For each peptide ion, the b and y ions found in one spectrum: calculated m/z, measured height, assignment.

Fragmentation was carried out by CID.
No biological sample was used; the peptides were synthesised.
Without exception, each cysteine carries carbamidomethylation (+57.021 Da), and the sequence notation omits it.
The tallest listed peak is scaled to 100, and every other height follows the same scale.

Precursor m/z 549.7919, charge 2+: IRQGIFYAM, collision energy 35
1) 221.095   11 "y2"
2) 228.140   4 "b4^2"
3) 270.192   11 "b2"
4) 358.216   2 "b6^2"
5) 384.159   29 "y3"
6) 398.251   10 "b3"
7) 439.748   10 "b7^2"
8) 455.272   8 "b4"
9) 475.266   85 "b8^2"
10) 493.250   29 "y8^2"
11) 531.227   100 "y4"
12) 568.357   19 "b5"
13) 644.311   2 "y5"
14) 701.333   3 "y6"
15) 715.425   15 "b6"
16) 829.391   8 "y7"
17) 878.488   19 "b7"
18) 949.525   40 "b8"
19) 985.492   1 "y8"

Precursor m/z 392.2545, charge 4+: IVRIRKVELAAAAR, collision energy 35
1) 123.582   1 "y2^2"
2) 159.100   6 "y3^2"
3) 175.119   23 "y1"
4) 185.134   6 "b3^2"
5) 194.619   17 "y4^2"
6) 213.160   2 "b2"
7) 213.487   2 "b5^3"
8) 230.137   8 "y5^2"
9) 246.156   37 "y2"
10) 256.185   1 "b6^3"
11) 286.679   3 "y6^2"
12) 289.208   1 "b7^3"
13) 310.191   1 "y9^3"
14) 317.193   100 "y3"
15) 319.727   3 "b5^2"
16) 332.222   3 "b8^3"
17) 351.201   3 "y7^2"
18) 362.224   3 "y10^3"
19) 369.261   4 "b3"
20) 369.917   47 "b9^3"
21) 383.774   6 "b6^2"
22) 388.230   15 "y4"
23) 393.596   1 "b10^3"
24) 417.275   47 "b11^3"
25) 433.308   5 "b7^2"
26) 451.953   1 "y12^3"
27) 459.267   28 "y5"
28) 464.633   2 "b13^3"
29) 464.782   2 "y9^2"
30) 482.345   2 "b4"
31) 484.976   3 "y13^3"
32) 497.830   43 "b8^2"
33) 554.372   31 "b9^2"
34) 572.352   3 "y6"
35) 589.890   59 "b10^2"
36) 599.375   1 "y11^2"
37) 625.409   36 "b11^2"
38) 638.446   1 "b5"
39) 660.927   2 "b12^2"
40) 677.425   1 "y12^2"
41) 696.446   1 "b13^2"
42) 701.394   1 "y7"
43) 766.541   1 "b6"

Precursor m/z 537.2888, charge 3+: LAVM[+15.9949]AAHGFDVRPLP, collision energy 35
1) 185.128   6 "b2"
2) 229.155   1 "y2"
3) 284.197   2 "b3"
4) 291.192   1 "y5^2"
5) 326.207   1 "y3"
6) 348.706   1 "y6^2"
7) 355.686   2 "b7^2"
8) 384.197   1 "b8^2"
9) 422.240   1 "y7^2"
10) 431.232   1 "b4"
11) 450.751   1 "y8^2"
12) 457.731   2 "b9^2"
13) 482.309   2 "y4"
14) 502.269   2 "b5"
15) 515.245   10 "b10^2"
16) 519.280   6 "y9^2"
17) 554.799   2 "y10^2"
18) 564.779   1 "b11^2"
19) 573.307   1 "b6"
20) 581.377   10 "y5"
21) 590.317   9 "y11^2"
22) 642.830   3 "b12^2"
23) 663.835   17 "y12^2"
24) 691.356   1 "b13^2"
25) 696.404   4 "y6"
26) 710.365   1 "b7"
27) 713.369   100 "y13^2"
28) 747.898   23 "b14^2"
29) 748.888   40 "y14^2"
30) 767.387   1 "b8"
31) 843.472   1 "y7"
32) 900.494   2 "y8"
33) 914.455   1 "b9"
34) 1029.482   1 "b10"
35) 1037.553   1 "y9"
36) 1108.590   1 "y10"
37) 1128.551   1 "b11"
38) 1179.627   1 "y11"

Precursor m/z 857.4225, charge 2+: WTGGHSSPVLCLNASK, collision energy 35
1) 288.134   1 "b2"
2) 305.182   4 "y3"
3) 345.156   1 "b3"
4) 402.177   3 "b4"
5) 419.225   12 "y4"
6) 455.214   1 "b9^2"
7) 501.276   2 "y9^2"
8) 532.309   11 "y5"
9) 539.236   26 "b5"
10) 544.792   1 "y10^2"
11) 588.308   1 "y11^2"
12) 591.772   2 "b11^2"
13) 626.268   23 "b6"
14) 648.314   4 "b12^2"
15) 656.838   21 "y12^2"
16) 685.348   8 "y13^2"
17) 692.340   35 "y6"
18) 705.335   20 "b13^2"
19) 713.300   19 "b7"
20) 713.859   49 "y14^2"
21) 740.854   9 "b14^2"
22) 764.383   16 "y15^2"
23) 784.370   10 "b15^2"
24) 805.424   37 "y7"
25) 810.353   2 "b8"
26) 904.492   3 "y8"
27) 909.421   16 "b9"
28) 1001.545   100 "y9"
29) 1022.505   30 "b10"
30) 1088.577   67 "y10"
31) 1175.609   72 "y11"
32) 1182.536   15 "b11"
33) 1295.620   22 "b12"
34) 1312.668   10 "y12"
35) 1369.689   3 "y13"
36) 1409.663   13 "b13"
37) 1426.711   7 "y14"
38) 1480.700   14 "b14"
39) 1527.758   1 "y15"
40) 1567.732   3 "b15"

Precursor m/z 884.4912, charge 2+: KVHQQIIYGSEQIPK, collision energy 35
1) 357.250   4 "y3"
2) 365.230   7 "b3"
3) 424.261   1 "b7^2"
4) 461.237   1 "y8^2"
5) 485.308   7 "y4"
6) 493.288   6 "b4"
7) 505.793   1 "b8^2"
8) 534.303   1 "b9^2"
9) 574.322   1 "y10^2"
10) 577.819   2 "b10^2"
11) 614.351   5 "y5"
12) 621.347   7 "b5"
13) 638.351   1 "y11^2"
14) 642.341   10 "b11^2"
15) 701.383   8 "y6"
16) 702.380   3 "y12^2"
17) 706.370   42 "b12^2"
18) 734.431   22 "b6"
19) 758.404   36 "y7"
20) 762.912   66 "b13^2"
21) 770.910   74 "y13^2"
22) 811.438   11 "b14^2"
23) 820.444   29 "y14^2"
24) 847.515   38 "b7"
25) 921.468   42 "y8"
26) 1010.578   33 "b8"
27) 1034.552   39 "y9"
28) 1067.600   8 "b9"
29) 1147.636   22 "y10"
30) 1154.632   7 "b10"
31) 1275.694   24 "y11"
32) 1283.674   16 "b11"
33) 1403.753   17 "y12"
34) 1411.733   15 "b12"
35) 1524.817   100 "b13"
36) 1540.812   5 "y13"
37) 1621.870   1 "b14"
38) 1639.880   1 "y14"

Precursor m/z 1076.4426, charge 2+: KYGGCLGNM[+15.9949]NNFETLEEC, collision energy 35
1) 308.091   2 "y2"
2) 349.187   1 "b3"
3) 406.208   2 "b4"
4) 437.134   11 "y3"
5) 499.215   1 "b9^2"
6) 550.218   10 "y4"
7) 556.237   1 "b10^2"
8) 566.239   8 "b5"
9) 613.258   1 "b11^2"
10) 651.265   22 "y5"
11) 679.323   23 "b6"
12) 736.345   8 "b7"
13) 751.314   3 "b13^2"
14) 780.308   13 "y6"
15) 801.837   6 "b14^2"
16) 850.388   18 "b8"
17) 858.379   11 "b15^2"
18) 922.901   37 "b16^2"
19) 927.376   11 "y7"
20) 987.422   100 "b17^2"
21) 997.423   12 "b9"
22) 1041.419   10 "y8"
23) 1111.466   10 "b10"
24) 1155.462   4 "y9"
25) 1225.509   19 "b11"
26) 1302.498   5 "y10"
27) 1372.577   27 "b12"
28) 1416.541   6 "y11"
29) 1473.562   15 "y12"
30) 1501.620   50 "b13"
31) 1586.646   7 "y13"
32) 1602.667   22 "b14"
33) 1715.752   50 "b15"
34) 1746.677   1 "y14"
35) 1803.698   1 "y15"
36) 1844.794   22 "b16"
37) 1860.720   4 "y16"
38) 1973.837   1 "b17"